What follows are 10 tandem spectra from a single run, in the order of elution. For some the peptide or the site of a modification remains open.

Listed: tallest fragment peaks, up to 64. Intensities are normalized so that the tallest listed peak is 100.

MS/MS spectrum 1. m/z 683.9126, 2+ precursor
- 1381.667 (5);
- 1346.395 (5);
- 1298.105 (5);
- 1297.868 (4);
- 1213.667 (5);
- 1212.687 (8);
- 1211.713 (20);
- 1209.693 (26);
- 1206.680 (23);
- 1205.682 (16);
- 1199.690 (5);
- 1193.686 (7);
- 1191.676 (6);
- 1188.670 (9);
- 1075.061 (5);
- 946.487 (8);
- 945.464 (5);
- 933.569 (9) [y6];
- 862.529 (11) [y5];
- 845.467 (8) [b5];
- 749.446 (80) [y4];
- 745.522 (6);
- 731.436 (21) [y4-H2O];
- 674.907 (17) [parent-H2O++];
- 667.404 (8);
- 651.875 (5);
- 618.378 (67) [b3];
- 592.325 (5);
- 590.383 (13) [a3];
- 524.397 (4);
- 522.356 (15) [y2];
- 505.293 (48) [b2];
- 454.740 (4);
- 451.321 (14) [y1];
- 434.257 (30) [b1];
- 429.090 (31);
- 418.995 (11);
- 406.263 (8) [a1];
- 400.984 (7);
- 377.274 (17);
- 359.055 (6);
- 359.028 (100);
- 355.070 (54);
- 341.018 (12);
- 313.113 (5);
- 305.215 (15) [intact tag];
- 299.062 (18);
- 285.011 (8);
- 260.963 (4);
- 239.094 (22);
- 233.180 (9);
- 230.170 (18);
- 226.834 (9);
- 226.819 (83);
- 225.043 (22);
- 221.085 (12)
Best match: [TMTpro]-EALP[Oxidation]NAK[TMTpro]
Probability: 0.70

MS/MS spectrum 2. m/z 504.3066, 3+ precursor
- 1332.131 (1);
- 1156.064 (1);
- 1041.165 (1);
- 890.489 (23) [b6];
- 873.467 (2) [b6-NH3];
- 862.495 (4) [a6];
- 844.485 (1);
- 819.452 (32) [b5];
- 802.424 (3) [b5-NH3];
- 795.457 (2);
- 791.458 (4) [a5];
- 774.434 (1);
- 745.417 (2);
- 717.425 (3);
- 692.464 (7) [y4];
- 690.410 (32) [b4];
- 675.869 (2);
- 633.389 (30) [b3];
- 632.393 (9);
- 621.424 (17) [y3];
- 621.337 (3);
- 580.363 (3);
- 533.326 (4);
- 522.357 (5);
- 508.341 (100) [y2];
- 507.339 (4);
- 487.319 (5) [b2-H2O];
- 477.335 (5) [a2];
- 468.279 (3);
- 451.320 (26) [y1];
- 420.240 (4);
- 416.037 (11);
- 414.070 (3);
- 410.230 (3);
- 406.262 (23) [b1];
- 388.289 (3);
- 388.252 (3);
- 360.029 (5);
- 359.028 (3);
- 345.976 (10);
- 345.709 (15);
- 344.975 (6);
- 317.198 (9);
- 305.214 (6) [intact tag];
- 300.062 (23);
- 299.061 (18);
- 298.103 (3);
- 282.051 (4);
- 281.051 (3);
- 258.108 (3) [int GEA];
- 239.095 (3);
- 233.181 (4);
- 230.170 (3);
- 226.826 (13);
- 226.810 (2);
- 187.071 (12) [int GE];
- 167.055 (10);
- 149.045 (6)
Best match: [TMTpro]-TVQGEAIGK[TMTpro]
Probability: 0.99
PTMs: a TMTpro tag on the N-terminus and a TMTpro tag on K9; Calculated mass: 1509.9012 Da; Precursor error: -2.1 ppm; Order taken from the database: V2-Q3

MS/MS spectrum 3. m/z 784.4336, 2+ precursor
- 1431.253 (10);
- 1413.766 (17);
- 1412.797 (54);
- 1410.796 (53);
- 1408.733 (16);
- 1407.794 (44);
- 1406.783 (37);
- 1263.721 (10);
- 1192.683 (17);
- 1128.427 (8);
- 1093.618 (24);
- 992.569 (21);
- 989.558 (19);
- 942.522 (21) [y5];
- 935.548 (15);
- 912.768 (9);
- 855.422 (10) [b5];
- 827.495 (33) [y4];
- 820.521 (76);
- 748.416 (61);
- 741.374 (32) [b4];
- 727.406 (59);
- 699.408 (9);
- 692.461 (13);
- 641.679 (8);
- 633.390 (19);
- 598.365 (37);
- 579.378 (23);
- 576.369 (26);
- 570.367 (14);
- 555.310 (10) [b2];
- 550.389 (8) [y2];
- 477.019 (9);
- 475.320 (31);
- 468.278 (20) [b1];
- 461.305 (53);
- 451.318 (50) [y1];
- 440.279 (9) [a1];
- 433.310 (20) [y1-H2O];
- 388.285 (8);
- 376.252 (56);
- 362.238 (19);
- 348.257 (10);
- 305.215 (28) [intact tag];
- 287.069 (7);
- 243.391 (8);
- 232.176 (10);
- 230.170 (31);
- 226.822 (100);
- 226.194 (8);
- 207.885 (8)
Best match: [TMTpro]-YSAN[Deamidated]NYVK[TMTpro]
Probability: 0.90
PTMs: a TMTpro tag on the N-terminus, deamidation on N4 and a TMTpro tag on K8; Calculated mass: 1566.8539 Da; Precursor error: -0.8 ppm; Order taken from the database: none

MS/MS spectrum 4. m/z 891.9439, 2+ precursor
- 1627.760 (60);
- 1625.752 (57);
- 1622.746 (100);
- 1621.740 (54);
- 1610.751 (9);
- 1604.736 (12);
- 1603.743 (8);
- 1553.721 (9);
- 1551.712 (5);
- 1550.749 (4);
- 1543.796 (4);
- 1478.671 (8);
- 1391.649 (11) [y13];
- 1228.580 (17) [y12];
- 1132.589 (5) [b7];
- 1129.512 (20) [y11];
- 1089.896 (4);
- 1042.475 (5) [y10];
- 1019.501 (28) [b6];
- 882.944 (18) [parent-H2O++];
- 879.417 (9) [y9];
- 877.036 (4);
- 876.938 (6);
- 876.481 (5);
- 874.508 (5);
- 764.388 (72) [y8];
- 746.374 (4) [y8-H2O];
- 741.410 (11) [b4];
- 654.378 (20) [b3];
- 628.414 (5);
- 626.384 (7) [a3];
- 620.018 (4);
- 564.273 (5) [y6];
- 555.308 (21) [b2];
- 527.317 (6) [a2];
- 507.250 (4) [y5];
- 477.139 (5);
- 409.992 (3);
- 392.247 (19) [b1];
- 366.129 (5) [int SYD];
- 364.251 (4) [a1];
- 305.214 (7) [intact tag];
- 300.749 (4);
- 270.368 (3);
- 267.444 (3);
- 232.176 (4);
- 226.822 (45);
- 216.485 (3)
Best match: [TMTpro]-SYVSYDLSGSTGSR
Probability: 0.99
PTMs: a TMTpro tag on the N-terminus; Calculated mass: 1781.8756 Da; Precursor error: -1.3 ppm; Order taken from the database: S10-R14

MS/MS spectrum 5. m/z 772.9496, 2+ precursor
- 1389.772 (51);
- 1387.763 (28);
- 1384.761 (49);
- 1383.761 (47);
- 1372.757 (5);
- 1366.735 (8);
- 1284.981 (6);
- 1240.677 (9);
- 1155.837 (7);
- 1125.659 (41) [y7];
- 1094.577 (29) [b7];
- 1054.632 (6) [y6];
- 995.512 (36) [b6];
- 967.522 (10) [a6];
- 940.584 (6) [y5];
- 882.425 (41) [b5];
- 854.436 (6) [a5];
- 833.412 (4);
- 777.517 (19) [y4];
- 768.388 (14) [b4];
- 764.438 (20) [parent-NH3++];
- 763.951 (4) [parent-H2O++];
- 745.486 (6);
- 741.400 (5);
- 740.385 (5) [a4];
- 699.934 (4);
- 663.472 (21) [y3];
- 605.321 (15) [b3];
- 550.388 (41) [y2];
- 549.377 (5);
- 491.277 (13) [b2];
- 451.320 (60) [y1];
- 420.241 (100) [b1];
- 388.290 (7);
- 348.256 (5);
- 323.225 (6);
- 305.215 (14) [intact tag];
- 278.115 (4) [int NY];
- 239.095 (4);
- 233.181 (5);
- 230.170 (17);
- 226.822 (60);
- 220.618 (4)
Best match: [TMTpro]-N[Deamidated]ANYNIVK[TMTpro]
Probability: 0.99
PTMs: a TMTpro tag on the N-terminus, deamidation on N1 and a TMTpro tag on K8; Calculated mass: 1543.8855 Da; Precursor error: -0.6 ppm; Order taken from the database: none

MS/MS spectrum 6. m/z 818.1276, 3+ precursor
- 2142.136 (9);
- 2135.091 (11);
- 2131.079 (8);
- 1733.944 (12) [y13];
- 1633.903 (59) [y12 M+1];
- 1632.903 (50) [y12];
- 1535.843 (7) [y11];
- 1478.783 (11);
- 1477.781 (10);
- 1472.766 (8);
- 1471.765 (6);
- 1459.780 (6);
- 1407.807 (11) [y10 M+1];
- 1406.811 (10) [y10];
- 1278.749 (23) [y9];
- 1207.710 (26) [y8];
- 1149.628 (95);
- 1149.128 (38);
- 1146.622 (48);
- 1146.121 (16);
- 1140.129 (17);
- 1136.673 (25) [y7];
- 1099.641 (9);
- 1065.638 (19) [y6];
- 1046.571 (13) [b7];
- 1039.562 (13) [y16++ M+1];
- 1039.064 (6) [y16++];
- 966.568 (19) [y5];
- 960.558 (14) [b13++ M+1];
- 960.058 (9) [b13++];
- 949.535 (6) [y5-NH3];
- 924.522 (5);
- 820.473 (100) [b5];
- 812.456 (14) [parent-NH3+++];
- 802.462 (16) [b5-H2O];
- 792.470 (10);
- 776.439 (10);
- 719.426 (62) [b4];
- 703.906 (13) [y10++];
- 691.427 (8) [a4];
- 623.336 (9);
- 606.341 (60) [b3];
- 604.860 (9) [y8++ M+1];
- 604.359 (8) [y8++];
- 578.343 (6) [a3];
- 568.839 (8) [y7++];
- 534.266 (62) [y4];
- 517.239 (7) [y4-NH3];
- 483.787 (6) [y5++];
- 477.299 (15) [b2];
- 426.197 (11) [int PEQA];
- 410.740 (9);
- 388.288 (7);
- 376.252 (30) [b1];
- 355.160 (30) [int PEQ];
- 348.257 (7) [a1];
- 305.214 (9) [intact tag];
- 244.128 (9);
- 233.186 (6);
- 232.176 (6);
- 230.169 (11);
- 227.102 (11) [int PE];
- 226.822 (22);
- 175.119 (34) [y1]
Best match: [TMTpro]-ATELTPEQAAAVK[TMTpro]PFDR
Probability: 0.99
PTMs: a TMTpro tag on the N-terminus and a TMTpro tag on K13; Calculated mass: 2451.3619 Da; Precursor error: -0.4 ppm; Order taken from the database: P14-D16

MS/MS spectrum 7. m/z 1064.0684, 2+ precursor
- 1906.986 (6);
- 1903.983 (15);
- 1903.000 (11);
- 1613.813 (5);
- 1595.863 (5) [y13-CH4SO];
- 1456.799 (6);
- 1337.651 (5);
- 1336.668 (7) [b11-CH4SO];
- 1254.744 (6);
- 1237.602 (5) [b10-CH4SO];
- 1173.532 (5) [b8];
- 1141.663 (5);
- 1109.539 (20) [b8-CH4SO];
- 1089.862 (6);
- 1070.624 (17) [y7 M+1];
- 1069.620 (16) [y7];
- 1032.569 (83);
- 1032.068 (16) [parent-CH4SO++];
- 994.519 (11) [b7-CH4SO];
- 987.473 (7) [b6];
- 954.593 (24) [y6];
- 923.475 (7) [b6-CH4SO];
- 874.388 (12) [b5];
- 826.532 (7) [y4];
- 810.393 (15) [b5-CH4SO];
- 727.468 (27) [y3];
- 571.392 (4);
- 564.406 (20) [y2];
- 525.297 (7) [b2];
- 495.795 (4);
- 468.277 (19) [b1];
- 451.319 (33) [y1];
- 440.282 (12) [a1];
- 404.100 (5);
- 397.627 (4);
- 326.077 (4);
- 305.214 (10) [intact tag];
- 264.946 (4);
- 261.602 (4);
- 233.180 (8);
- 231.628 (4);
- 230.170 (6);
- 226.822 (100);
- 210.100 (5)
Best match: [TMTpro]-YGM[Oxidation]SDLAN[Deamidated]GAVYIK[TMTpro]
Probability: 0.90
PTMs: a TMTpro tag on the N-terminus, oxidation on M3, deamidation on N8 and a TMTpro tag on K14; Calculated mass: 2126.1215 Da; Precursor error: +0.4 ppm; Order taken from the database: M3-D5, G9-A10

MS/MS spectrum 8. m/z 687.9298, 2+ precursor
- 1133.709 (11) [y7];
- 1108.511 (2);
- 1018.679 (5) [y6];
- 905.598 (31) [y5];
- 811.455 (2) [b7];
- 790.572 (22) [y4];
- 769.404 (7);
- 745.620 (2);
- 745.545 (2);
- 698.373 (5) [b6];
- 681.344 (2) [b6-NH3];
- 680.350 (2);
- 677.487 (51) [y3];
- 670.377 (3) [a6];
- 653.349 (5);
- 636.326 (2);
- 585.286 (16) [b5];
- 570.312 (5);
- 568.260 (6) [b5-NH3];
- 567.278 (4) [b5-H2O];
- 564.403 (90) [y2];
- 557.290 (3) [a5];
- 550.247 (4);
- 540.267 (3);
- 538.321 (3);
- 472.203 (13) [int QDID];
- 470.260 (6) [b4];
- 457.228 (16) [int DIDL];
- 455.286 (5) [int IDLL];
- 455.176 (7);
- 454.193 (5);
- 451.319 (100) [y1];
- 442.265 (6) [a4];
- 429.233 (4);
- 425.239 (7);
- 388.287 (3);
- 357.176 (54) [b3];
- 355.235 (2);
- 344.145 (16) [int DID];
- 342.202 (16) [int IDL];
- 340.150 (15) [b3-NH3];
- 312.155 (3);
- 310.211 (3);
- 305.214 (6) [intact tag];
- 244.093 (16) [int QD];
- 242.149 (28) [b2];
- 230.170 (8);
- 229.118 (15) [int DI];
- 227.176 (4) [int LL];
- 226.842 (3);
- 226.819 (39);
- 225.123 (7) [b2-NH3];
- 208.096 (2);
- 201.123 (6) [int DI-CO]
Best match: LQDIDLLIK[TMTpro]
Probability: 0.99
PTMs: a TMTpro tag on K9; Calculated mass: 1373.8455 Da; Precursor error: -0.3 ppm; Order taken from the database: L1-Q2

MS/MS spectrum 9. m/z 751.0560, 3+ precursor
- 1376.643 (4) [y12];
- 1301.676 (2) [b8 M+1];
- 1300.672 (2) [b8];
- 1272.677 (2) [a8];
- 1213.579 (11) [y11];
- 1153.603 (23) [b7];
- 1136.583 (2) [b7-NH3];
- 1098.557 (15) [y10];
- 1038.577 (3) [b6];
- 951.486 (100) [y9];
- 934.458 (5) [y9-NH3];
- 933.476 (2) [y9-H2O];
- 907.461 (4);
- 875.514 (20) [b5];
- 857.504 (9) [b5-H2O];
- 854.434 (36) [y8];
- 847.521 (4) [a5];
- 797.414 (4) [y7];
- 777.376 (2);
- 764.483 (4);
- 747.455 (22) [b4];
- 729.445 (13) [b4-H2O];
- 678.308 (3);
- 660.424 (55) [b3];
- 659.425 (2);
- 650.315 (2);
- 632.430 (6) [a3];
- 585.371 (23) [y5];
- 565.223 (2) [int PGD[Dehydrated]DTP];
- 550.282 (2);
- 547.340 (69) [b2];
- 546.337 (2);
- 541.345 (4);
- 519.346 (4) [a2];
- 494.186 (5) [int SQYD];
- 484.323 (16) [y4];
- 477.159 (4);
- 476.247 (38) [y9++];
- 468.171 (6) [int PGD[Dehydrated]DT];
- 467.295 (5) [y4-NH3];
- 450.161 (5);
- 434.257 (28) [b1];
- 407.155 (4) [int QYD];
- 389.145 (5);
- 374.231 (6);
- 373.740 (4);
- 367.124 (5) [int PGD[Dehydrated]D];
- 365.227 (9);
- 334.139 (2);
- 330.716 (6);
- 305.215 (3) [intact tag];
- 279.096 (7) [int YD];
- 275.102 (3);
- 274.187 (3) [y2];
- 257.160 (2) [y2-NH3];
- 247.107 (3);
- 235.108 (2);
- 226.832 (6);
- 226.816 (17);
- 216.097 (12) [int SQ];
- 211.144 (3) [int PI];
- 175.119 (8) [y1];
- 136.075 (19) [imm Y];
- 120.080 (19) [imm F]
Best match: [TMTpro]-ELLSQYDFPGD[Dehydrated]DTPIVR
Probability: 0.45
Other possibilities: [TMTpro]-ELLSQYDFPGDD[Dehydrated]TPIVR, probability 0.45

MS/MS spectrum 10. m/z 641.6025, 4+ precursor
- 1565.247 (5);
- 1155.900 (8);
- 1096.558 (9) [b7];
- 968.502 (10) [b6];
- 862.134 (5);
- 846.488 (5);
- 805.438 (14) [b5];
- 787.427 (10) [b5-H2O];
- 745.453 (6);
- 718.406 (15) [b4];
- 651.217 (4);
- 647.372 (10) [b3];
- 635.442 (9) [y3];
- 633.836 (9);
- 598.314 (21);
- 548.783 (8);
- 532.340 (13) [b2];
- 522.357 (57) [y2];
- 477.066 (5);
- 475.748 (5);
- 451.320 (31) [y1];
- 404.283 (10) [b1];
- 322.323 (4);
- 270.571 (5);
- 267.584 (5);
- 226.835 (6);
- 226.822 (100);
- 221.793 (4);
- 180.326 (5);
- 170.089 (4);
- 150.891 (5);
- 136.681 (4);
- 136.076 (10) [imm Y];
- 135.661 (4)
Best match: [TMTpro]-VQN[Deamidated]ASYQVAAYLADEIAK[TMTpro]
Probability: 0.98
PTMs: a TMTpro tag on the N-terminus, deamidation on N3 and a TMTpro tag on K18; Calculated mass: 2562.3827 Da; Precursor error: -0.7 ppm; Order taken from the database: V8-E15

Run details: Protein cleavage by trypsin. The mass spectrometer used for acquisition was Orbitrap Fusion Lumos.